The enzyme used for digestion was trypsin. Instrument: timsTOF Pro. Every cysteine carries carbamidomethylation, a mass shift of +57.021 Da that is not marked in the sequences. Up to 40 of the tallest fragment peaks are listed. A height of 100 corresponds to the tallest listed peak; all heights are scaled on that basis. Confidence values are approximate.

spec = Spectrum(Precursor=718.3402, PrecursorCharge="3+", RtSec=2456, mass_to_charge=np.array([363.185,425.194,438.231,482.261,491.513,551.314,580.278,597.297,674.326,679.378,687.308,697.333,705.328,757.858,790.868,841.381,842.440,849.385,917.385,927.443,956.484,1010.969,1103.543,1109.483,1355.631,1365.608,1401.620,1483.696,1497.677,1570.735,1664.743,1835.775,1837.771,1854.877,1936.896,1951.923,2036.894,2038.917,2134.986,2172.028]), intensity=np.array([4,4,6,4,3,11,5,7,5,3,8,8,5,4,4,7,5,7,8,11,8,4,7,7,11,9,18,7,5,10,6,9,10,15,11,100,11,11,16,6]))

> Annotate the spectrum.
| m/z | ion |
|---|---|
| 438.231 | y3+ +YQK |
| 551.314 | y4+ +L |
| 679.378 | y5+ +Q |
| 842.440 | y6+ +Y |
| 956.484 | y7+ +N |
| 1103.543 | y8+ +F |
| 1355.631 | y10+ +HD |
| 1483.696 | y11+ +Q |
| 1570.735 | y12+ +S |
| 1854.877 | y15+ +GVQ |
| 1951.923 | y16+ +P |
| 841.381 | y13-NH3++ |
| 1010.969 | y17-H2O++ |
| 849.385 | b15-H2O++ |
| 597.297 | internal-PGVQSQ |

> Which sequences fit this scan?
NSPGVQSQHDFNYQLYQK (confident, 99%)